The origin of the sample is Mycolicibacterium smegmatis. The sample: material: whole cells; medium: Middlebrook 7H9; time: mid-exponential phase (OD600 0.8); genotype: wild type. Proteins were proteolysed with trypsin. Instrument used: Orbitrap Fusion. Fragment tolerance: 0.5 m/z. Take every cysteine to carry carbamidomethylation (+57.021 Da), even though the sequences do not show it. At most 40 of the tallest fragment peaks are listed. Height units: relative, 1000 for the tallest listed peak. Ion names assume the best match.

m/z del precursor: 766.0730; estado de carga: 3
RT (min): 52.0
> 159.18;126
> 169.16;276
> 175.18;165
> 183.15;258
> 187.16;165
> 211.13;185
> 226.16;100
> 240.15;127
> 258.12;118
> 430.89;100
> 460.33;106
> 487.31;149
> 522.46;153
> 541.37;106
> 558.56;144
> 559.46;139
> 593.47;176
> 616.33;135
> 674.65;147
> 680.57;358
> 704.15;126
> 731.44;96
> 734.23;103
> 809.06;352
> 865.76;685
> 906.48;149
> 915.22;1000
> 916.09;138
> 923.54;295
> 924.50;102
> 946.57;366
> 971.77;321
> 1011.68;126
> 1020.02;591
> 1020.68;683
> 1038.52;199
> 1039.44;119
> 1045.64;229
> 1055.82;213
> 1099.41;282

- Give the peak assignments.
  175.18: y1; 522.46: y4; 593.47: y5; 923.54: y9; 1038.52: y10; 809.06: y15²⁺; 865.76: y16²⁺; 915.22: y17²⁺; 971.77: y18²⁺; 1020.02: y19²⁺; 1055.82: y20²⁺; 704.15: y20³⁺; 1099.41: y21²⁺; 187.16: b2; 258.12: b3; 169.16: b2-H2O; 240.15: b3-H2O; 159.18: a2; 680.57: b7 or y19³⁺; 924.50: y9 isotope; 1039.44: y10 isotope

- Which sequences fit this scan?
  VSAPIVIGRDHLDSGSVASPYR (secure)